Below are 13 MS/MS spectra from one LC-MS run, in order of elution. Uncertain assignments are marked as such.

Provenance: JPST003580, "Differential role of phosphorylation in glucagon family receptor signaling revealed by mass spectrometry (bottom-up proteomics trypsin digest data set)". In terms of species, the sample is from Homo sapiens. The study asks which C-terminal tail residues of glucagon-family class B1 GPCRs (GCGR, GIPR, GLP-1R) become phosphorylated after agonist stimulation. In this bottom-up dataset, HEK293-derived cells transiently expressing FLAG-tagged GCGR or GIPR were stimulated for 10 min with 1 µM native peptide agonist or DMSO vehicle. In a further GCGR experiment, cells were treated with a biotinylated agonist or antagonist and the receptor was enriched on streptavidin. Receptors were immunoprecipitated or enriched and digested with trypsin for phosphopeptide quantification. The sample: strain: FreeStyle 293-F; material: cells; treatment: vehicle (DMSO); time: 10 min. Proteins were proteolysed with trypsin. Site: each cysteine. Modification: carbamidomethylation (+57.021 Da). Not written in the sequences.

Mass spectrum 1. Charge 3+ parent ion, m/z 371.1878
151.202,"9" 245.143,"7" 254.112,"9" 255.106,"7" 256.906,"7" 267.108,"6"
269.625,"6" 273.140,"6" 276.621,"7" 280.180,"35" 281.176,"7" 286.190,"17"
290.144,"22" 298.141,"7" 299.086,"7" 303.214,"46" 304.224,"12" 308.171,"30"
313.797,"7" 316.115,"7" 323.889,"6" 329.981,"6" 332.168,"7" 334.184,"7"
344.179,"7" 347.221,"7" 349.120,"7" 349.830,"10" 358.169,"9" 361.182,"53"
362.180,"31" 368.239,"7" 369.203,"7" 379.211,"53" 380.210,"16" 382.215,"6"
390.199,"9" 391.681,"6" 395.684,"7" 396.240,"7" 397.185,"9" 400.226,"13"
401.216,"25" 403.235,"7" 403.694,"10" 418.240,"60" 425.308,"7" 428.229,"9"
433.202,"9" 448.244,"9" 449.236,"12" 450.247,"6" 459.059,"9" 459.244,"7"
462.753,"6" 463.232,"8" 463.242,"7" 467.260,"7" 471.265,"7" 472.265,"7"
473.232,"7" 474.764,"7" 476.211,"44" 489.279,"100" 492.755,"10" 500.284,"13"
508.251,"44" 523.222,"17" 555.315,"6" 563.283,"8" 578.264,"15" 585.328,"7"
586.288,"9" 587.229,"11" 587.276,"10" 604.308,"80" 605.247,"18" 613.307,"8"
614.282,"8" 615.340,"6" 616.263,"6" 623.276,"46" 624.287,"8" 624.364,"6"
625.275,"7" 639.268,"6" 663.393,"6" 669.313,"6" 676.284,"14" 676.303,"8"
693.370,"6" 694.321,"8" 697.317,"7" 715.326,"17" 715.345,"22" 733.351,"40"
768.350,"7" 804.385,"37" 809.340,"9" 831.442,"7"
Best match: ALHDEGADRK - 0.75
Ion assignments: y4++ (245.143); y2-NH3 (286.190); y2 (303.214); y7++ (395.684); y3-H2O (400.226); y3-NH3 (401.216); y3 (418.240); y4-H2O (471.265); y4 (489.279); b6 (623.276); b7-H2O (676.303); b7 (694.321); b8 (809.340)

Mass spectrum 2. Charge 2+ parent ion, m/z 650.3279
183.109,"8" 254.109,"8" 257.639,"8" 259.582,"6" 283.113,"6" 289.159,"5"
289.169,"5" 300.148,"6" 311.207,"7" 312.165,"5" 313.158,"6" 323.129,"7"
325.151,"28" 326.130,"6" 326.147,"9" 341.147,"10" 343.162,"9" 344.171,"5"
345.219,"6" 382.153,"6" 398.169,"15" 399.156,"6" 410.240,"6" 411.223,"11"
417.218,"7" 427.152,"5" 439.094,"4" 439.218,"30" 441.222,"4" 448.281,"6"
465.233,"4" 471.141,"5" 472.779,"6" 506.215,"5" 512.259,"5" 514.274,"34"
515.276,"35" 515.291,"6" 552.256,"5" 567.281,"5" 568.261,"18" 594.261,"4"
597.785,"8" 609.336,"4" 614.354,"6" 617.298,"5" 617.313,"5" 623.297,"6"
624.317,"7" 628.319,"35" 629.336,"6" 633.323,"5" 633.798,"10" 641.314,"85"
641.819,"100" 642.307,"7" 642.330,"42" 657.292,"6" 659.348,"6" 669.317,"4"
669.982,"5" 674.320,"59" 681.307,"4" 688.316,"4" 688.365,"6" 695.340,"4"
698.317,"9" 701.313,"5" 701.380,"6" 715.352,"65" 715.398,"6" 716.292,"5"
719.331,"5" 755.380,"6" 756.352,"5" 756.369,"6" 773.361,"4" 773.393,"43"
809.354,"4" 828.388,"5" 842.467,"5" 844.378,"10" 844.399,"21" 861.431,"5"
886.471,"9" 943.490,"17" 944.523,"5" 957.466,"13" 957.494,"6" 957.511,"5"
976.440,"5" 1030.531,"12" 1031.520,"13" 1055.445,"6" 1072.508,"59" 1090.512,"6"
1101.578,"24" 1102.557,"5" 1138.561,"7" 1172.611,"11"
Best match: QVDLESNPQNR - 0.90
Ion assignments: y2 (289.159); b3-H2O (325.151); b3-NH3 (326.130); b3 (343.162); y3 (417.218); b4-NH3 (439.218); y4 (514.274); b5-H2O (567.281); b5-NH3 (568.261); y5 (628.319); prec-H2O++ (641.314); prec-H2O++ iso1 (641.819); y6-NH3 (698.317); y6 (715.352); y7 (844.399); y8 (957.466); y9 (1072.508)
Further peaks fit a co-eluting peptide: QAASGLVGQENAR, charge 2, m/z 650.83; its peaks: y5 (617.298); y6 (674.320); y7 (773.393); y8 (886.471); y10 (1030.531); y12 (1172.611)

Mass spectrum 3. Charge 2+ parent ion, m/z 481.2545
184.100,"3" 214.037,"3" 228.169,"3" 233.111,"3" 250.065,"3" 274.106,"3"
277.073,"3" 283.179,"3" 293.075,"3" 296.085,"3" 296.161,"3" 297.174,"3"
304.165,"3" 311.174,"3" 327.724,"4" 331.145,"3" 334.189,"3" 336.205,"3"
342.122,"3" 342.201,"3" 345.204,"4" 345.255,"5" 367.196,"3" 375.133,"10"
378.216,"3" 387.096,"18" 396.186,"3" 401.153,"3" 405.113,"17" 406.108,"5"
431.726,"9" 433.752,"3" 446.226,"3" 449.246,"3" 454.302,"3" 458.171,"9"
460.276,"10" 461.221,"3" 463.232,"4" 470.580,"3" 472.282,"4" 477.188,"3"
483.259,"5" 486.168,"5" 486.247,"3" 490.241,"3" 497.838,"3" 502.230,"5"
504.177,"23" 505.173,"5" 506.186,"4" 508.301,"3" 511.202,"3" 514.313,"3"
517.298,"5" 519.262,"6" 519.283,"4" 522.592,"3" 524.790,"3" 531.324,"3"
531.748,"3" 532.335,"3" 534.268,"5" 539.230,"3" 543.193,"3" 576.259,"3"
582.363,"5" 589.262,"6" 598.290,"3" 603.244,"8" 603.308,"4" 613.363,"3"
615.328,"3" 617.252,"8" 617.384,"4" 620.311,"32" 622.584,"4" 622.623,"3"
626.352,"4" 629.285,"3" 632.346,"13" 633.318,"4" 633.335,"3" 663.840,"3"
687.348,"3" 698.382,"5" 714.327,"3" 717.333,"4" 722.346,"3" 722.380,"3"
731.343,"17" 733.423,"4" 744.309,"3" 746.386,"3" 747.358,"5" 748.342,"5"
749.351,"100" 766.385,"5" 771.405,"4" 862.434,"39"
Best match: VIECDVVK - 0.99
Ion assignments: y2-H2O (228.169); b3 (342.201); y3 (345.255); int(CDV) (375.133); y7++ (431.726); y4 (460.276); b4 (502.230); int(ECDV) (504.177); a5 (589.262); b5 (617.252); y5 (620.311); y6-H2O (731.343); y6 (749.351); y7 (862.434)

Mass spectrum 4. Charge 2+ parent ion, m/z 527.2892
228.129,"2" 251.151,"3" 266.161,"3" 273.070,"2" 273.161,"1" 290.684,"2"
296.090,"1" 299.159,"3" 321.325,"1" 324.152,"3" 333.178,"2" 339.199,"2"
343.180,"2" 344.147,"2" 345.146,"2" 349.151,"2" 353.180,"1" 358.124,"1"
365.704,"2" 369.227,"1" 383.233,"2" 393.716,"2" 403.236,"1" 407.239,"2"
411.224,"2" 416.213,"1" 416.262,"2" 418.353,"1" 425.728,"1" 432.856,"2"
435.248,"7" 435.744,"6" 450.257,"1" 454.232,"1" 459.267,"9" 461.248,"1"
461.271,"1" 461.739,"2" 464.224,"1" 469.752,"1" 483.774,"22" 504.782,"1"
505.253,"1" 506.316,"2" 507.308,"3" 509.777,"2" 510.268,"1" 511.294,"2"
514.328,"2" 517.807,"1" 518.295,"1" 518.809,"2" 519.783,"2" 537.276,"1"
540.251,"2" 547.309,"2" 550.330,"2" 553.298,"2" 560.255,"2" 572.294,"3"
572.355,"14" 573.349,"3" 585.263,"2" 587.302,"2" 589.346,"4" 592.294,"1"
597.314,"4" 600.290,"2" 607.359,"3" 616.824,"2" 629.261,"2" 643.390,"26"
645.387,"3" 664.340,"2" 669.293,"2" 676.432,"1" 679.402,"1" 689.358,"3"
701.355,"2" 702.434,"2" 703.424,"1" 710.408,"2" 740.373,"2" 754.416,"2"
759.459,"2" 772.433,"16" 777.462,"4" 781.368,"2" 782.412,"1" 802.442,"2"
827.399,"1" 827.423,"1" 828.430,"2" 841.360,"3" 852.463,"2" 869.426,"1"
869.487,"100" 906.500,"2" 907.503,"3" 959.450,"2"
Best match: SPPEALVQGR - 0.99
Ion assignments: int(PEAL) (411.224); y8++ (435.248); y4 (459.267); y9++ (483.774); y5 (572.355); y6 (643.390); y7-H2O (754.416); y7 (772.433); y8-NH3 (852.463); y8 (869.487)

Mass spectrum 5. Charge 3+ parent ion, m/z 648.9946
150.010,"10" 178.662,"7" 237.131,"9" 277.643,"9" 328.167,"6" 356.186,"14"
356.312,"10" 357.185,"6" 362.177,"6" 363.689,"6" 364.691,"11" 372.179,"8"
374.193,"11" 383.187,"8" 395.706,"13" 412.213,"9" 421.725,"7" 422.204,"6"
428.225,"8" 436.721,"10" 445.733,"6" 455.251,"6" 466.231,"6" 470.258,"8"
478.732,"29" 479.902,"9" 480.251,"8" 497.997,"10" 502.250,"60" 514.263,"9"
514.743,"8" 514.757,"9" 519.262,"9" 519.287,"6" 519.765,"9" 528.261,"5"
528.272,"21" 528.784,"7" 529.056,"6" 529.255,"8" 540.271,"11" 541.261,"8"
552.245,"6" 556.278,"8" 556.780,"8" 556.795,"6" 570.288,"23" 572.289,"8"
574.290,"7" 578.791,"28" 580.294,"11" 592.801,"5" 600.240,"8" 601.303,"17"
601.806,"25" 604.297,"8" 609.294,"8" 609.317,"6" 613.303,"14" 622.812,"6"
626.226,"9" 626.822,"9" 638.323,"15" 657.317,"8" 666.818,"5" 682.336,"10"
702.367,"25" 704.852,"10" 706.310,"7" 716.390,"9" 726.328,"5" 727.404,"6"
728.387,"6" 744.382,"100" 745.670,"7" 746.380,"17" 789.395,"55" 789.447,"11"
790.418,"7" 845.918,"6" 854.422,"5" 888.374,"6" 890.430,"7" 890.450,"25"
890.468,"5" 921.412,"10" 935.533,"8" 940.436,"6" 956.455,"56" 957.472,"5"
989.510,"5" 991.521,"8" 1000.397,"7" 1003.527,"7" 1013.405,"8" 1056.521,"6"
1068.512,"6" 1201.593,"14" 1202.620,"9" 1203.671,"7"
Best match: HVHPTTAPDVTSSLPEEK - 0.99
Ion assignments: b2 (237.131); b5-H2O++ (277.643); b6-H2O++ (328.167); b3-H2O (356.186); b7-H2O++ (363.689); b3 (374.193); b8-H2O++ (412.213); y8-H2O++ (436.721); y8++ (445.733); b9++ (478.732); y4 (502.250); b10-H2O++ (519.262); b10-H2O++ iso1 (519.765); b10++ (528.272); y16+++ (570.288); b5 (572.289); b11++ (578.791); y11++ (601.303); y11++ iso1 (601.806); b12-H2O++ (613.303); y6 (702.367); b7 (744.382); y7 (789.395); y16-H2O++ (845.918); y8 (890.450); b9 (956.455); y9 (989.510); y11 (1201.593)

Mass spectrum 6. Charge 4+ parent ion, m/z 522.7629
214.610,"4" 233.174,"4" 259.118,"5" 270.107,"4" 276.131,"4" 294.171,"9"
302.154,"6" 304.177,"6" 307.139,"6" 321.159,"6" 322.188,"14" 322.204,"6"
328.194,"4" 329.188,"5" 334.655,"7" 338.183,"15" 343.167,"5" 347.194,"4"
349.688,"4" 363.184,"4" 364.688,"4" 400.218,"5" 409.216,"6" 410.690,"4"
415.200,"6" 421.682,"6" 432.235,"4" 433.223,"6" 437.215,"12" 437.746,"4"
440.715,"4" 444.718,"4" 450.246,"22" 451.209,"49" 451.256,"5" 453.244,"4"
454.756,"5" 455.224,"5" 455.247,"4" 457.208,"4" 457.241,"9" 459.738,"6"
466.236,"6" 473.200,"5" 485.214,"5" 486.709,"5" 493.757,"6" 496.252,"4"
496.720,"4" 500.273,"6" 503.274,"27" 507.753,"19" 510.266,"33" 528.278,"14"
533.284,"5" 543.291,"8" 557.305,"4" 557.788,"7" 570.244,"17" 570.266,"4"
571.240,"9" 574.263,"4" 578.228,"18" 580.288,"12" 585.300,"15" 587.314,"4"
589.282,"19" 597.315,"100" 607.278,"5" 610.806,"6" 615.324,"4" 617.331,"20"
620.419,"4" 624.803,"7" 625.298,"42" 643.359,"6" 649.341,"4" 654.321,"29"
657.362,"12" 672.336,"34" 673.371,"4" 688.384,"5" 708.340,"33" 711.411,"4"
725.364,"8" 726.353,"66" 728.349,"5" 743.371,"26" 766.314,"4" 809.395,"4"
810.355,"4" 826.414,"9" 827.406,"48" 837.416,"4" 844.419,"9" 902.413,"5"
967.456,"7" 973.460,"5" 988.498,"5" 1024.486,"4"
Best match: RHEM[Oxidation]PPHIYAITDTAYR isolated at M+1 - 0.90
Ion assignments: b2 (294.171); y2-NH3 (321.159); y2 (338.183); y3 (409.216); b7++ (451.209); b8++ (507.753); y4 (510.266); b4 (570.244); b9-H2O++ (580.288); y10-NH3++ (585.300); b9++ (589.282); y5-H2O (607.278); b10++ (624.803); y5 (625.298); b11-H2O++ (672.336); y6-H2O (708.340); y6 (726.353); b7-CH4SO (837.416)

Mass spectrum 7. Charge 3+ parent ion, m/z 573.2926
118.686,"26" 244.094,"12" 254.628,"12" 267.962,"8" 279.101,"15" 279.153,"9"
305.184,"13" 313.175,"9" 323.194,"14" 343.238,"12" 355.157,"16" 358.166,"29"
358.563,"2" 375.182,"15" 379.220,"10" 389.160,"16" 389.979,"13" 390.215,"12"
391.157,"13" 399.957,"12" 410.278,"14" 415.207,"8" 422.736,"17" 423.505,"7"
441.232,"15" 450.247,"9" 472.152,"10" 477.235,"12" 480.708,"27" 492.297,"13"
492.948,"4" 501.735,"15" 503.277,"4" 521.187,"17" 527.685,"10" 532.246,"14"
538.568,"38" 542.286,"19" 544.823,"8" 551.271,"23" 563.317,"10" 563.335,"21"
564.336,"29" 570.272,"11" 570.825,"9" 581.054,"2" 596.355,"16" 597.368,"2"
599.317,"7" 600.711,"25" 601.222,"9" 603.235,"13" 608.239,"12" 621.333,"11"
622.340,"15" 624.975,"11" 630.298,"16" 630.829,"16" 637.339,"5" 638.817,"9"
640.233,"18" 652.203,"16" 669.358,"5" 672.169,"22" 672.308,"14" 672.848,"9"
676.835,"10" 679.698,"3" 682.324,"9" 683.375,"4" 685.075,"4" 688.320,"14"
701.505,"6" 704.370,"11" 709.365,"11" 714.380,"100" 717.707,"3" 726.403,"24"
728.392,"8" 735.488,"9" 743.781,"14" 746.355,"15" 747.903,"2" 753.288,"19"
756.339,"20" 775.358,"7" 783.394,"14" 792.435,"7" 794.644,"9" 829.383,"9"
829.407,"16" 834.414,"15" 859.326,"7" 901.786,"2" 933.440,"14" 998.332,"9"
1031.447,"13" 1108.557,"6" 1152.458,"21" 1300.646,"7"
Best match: ALHQLYYDPNIENK - 0.98
Ion assignments: y7++ (415.207); b4 (450.247); y4 (503.277); b9++ (551.271); b5 (563.335); y5-H2O (599.317); b6-NH3 (709.365); y6 (714.380); b6 (726.403); y7 (829.407)

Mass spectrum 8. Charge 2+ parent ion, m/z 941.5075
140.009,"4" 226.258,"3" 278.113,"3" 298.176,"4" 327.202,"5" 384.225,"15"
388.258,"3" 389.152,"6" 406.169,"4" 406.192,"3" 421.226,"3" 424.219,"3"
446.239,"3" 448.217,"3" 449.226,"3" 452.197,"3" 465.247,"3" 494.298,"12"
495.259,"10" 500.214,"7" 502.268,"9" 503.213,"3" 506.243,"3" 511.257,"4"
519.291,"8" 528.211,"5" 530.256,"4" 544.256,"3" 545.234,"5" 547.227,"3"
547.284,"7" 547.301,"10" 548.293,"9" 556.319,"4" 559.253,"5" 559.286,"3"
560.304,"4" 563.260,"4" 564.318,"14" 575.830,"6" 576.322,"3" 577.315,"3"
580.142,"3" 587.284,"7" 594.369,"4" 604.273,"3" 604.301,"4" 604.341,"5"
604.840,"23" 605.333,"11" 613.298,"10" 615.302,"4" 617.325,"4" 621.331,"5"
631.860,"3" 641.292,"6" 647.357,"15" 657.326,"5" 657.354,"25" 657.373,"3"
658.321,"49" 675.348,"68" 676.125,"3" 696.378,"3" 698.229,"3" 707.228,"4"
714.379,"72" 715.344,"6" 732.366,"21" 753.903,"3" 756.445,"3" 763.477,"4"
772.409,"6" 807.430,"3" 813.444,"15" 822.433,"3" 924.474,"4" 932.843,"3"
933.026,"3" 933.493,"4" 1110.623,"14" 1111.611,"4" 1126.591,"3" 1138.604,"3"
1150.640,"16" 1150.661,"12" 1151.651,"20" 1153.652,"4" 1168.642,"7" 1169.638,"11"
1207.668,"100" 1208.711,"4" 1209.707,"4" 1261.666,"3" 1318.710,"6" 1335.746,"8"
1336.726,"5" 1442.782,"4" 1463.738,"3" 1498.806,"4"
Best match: no confident match

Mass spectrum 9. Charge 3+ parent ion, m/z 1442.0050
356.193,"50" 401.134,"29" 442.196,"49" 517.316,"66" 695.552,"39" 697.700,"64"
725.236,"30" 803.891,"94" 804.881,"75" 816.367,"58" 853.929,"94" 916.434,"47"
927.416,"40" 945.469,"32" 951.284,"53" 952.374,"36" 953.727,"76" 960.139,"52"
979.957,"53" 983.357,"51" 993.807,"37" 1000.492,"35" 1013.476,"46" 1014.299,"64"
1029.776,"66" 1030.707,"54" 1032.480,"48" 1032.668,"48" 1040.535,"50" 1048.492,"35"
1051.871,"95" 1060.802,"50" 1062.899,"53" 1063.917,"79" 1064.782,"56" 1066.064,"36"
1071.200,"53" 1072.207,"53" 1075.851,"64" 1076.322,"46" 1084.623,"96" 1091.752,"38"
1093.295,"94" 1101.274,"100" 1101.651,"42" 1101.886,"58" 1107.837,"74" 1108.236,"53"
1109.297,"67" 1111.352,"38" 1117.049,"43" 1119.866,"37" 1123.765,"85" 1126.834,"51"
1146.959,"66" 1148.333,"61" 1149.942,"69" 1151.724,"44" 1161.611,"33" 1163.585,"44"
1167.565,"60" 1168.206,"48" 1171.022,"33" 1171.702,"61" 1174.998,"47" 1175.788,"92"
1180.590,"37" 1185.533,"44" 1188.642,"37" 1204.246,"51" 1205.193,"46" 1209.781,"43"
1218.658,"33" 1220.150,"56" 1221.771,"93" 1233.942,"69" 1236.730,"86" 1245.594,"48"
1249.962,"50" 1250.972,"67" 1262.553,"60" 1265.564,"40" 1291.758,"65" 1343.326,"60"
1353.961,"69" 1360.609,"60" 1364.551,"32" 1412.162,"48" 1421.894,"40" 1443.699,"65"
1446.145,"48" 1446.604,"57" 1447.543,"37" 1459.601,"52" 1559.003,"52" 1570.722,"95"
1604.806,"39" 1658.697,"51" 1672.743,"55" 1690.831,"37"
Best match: unassigned

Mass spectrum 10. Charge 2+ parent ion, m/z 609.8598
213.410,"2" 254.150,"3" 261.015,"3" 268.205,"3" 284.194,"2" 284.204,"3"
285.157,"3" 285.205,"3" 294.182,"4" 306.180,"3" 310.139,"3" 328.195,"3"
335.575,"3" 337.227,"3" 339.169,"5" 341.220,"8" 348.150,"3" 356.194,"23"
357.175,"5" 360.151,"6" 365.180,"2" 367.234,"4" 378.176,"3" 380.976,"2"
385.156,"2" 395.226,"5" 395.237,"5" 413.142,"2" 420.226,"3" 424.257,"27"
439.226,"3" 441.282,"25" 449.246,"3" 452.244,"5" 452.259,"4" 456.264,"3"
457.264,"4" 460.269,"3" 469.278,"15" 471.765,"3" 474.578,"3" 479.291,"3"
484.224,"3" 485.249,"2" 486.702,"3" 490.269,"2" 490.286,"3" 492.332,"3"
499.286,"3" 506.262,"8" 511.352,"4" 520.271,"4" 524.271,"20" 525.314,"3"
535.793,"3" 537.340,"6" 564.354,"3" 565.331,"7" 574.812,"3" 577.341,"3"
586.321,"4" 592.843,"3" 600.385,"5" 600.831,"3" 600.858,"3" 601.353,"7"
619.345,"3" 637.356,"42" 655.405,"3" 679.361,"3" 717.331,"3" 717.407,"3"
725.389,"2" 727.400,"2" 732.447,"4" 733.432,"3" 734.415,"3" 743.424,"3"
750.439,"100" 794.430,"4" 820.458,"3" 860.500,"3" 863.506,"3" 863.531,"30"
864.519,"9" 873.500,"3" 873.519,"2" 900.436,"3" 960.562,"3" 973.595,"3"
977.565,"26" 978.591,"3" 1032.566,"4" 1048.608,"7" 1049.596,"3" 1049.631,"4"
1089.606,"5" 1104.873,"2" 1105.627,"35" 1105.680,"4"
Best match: LGANILLETFK - 0.99
Ion assignments: y2 (294.182); b4-NH3 (339.169); int(NIL) (341.220); b4 (356.194); y3 (395.226); a5 (441.282); b5-NH3 (452.244); int(LLET) (457.264); b5 (469.278); y4-H2O (506.262); y4 (524.271); b6-H2O (564.354); b6-NH3 (565.331); prec-H2O++ (600.858); prec-NH3++ (601.353); y5-H2O (619.345); y5 (637.356); y6 (750.439); y7 (863.531); y8 (977.565); y9 (1048.608); y10 (1105.627)

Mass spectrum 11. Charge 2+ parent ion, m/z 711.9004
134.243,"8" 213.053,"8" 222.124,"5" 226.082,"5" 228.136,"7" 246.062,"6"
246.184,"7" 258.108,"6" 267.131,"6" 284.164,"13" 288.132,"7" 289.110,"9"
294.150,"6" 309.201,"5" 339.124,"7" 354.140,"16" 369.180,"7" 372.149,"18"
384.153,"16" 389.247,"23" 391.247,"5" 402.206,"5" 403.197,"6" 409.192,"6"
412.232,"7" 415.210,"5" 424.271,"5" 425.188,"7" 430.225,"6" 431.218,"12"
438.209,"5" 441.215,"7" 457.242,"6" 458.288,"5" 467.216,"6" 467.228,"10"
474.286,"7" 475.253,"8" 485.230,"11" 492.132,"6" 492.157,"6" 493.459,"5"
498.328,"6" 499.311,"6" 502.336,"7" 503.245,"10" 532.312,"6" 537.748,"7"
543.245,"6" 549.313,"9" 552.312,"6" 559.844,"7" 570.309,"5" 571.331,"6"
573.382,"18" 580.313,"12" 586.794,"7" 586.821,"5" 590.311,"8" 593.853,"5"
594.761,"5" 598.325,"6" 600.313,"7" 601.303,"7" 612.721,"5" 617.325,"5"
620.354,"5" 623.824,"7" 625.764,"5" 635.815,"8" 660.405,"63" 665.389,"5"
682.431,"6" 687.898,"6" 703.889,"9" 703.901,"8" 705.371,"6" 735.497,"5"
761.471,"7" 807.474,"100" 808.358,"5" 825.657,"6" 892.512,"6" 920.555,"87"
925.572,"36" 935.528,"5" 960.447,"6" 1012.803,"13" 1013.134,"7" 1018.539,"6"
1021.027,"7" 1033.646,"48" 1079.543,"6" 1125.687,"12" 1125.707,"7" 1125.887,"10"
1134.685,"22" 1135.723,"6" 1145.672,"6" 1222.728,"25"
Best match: NSSTLLFSALITR - 0.99
Ion assignments: b3 (289.110); b4-H2O (372.149); y3 (389.247); a5 (475.253); b5-H2O (485.230); y4 (502.336); b5 (503.245); y5 (573.382); b6-H2O (598.325); y6 (660.405); y7 (807.474); y8 (920.555); y9 (1033.646); y10 (1134.685)

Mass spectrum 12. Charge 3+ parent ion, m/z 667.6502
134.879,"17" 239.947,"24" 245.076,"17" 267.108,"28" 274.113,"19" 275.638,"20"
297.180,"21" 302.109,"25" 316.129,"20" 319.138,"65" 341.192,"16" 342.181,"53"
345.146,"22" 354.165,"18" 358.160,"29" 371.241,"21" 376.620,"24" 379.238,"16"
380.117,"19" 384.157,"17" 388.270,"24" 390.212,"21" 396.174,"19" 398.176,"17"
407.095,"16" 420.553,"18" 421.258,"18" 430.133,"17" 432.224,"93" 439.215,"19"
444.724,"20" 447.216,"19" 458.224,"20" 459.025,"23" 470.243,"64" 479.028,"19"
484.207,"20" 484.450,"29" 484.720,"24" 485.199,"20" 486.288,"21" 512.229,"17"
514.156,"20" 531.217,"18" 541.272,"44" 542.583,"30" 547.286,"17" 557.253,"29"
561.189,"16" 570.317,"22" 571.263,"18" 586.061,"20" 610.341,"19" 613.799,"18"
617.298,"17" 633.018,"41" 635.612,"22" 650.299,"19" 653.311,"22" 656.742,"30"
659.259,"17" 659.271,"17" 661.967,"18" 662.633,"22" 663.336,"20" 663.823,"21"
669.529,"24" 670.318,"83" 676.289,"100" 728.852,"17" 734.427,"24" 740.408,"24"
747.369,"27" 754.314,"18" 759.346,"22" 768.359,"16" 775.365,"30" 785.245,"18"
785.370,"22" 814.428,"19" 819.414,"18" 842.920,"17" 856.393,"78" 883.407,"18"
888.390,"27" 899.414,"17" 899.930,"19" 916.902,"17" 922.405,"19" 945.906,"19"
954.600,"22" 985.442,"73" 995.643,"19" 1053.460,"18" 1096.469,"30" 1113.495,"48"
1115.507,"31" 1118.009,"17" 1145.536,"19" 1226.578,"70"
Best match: ELSEIM[Oxidation]HEQICPLEEK - 0.35; ADSEQPSKRPRCDDSPR - 0.20
Ion assignments (top candidate): y7++ (444.724); b8-H2O++ (484.207); b9++ (557.253); b10++ (613.799); prec-NH3+++ (661.967); y6 (775.365); b7 (856.393); b8 (985.442); b9-NH3 (1096.469); b9 (1113.495); y9 (1145.536); b10 (1226.578)

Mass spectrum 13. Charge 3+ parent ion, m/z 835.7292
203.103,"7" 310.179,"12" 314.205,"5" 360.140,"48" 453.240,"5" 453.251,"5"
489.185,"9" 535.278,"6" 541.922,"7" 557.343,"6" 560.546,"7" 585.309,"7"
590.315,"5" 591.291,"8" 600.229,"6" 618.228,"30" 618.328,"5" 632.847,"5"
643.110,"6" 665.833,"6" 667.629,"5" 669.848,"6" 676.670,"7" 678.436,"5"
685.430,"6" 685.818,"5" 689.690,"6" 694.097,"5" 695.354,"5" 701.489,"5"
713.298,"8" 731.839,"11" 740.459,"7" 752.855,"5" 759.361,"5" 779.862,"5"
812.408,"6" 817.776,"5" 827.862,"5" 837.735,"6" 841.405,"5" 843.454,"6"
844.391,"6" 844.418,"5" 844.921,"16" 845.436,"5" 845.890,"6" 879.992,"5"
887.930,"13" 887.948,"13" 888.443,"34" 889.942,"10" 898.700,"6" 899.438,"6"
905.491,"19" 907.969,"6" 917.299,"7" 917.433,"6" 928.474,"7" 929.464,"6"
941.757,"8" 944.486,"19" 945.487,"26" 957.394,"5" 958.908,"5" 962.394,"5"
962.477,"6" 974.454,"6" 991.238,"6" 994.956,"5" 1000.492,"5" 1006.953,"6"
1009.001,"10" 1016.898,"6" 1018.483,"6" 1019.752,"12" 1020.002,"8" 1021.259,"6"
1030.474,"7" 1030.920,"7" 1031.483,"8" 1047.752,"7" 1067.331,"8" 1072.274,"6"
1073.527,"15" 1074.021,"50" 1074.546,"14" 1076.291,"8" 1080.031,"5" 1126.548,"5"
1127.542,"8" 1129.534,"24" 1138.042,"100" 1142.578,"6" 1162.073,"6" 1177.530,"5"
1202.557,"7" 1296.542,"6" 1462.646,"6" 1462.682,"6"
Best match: TEEEEISLIHFFGEEYLEYK - 0.99
Ion assignments: a2 (203.103); y2 (310.179); int(ISL) (314.205); b3 (360.140); b4 (489.185); y4-NH3 (535.278); b10++ (591.291); b5 (618.228); b6-H2O (713.298); y6 (844.418); y14++ (887.930); y15++ (944.486); y16-NH3++ (1000.492); y16++ (1009.001); y8 (1030.474); y8 iso1 (1031.483); y17++ (1073.527); y18-NH3++ (1129.534); y18++ (1138.042); y9 (1177.530); y19++ (1202.557)